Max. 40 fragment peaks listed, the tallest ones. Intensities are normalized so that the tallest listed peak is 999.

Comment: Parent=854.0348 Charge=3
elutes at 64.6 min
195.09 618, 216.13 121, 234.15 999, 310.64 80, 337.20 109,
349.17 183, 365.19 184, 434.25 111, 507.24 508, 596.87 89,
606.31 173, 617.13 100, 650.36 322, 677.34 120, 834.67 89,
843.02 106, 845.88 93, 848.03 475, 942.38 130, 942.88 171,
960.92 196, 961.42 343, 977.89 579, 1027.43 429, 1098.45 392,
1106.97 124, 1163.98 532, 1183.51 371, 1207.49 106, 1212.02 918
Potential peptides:
- HGGIC[Carbamidomethyl]DC[Carbamidomethyl]QTSRDTTMYAVSADSK, probability 90%
PTMs: carbamidomethylation on C5 and carbamidomethylation on C7
Precursor error: +1.5 ppm
Bond coverage: 10 of 22
Source protein: Mitochondrial-processing peptidase subunit alpha (Pmpca, Q9DC61)
Observed mass: 2559.083 Da
Residues whose order the peaks leave open: G3-I4, C5-D6, C7-Y16, S19-A20
Fragment ions: {"b2": 195.09, "y2-H2O": 216.13, "y2": 234.15, "a4": 337.20, "y3": 349.17, "b4": 365.19, "y5": 507.24, "y6": 606.31, "y7": 677.34, "precursor-H2O+++": 848.03, "b16++": 942.38, "b16++ isotope": 942.88, "y17++": 960.92, "y17++ isotope": 961.42, "b17++": 977.89, "b18++": 1027.43, "y19++": 1098.45, "b21++": 1163.98, "y21++": 1183.51, "b22++": 1207.49, "y22++": 1212.02}

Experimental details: Sample organism: Mus musculus. The sample: material: primary hepatocytes; genotype: liver-specific Cluh knockout. Protein digestion was performed with trypsin. How were the spectra acquired? On Q Exactive, using HCD.